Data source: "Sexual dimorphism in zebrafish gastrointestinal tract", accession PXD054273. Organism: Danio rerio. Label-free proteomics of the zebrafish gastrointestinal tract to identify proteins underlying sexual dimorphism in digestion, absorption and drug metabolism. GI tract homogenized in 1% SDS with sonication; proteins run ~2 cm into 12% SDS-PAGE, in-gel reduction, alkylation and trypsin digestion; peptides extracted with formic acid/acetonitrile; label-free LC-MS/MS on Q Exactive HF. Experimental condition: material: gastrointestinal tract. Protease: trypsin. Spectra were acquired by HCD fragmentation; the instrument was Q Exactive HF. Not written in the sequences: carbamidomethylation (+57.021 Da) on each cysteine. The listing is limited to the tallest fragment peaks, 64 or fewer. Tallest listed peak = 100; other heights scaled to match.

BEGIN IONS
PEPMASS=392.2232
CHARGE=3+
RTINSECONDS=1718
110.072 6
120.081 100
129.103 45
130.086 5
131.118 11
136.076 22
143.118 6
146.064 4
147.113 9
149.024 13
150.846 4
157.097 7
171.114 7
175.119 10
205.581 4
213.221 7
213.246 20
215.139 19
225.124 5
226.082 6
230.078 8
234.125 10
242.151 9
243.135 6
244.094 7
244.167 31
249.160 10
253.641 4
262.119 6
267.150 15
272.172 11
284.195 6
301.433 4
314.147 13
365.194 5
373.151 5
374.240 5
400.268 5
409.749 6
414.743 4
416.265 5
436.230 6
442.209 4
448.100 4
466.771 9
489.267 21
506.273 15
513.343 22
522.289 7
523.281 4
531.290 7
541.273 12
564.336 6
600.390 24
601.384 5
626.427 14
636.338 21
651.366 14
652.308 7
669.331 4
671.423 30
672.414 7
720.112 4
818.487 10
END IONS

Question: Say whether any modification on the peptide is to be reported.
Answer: No reportable modification.

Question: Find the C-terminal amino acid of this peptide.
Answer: Arginine, written R.

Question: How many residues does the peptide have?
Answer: Peptide length = 10 residues.

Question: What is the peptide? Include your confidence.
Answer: IENFASLKPR
Assignment confidence: very strong

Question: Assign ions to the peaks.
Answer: imm(F) 120.08 | y1 175.12 | a2 215.14 | b2-H2O 225.12 | b2 243.14 | y2 272.17 | y3 400.27 | y7²⁺ 409.75 | y8²⁺ 466.77 | y9-H2O²⁺ 522.29 | y9²⁺ 531.29 | y5 600.39 | y6 671.42 | y7 818.49

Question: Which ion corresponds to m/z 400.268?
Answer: The identity of the m/z 400.268 peak is y3: the last 3 residues (KPR), charge 1+.

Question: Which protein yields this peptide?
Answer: Amine oxidase (aoc2, A0A8M1N4I9), residues 284 to 293.

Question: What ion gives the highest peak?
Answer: The ion observed at m/z 120.081 is imm(F). It represents the immonium ion of phenylalanine.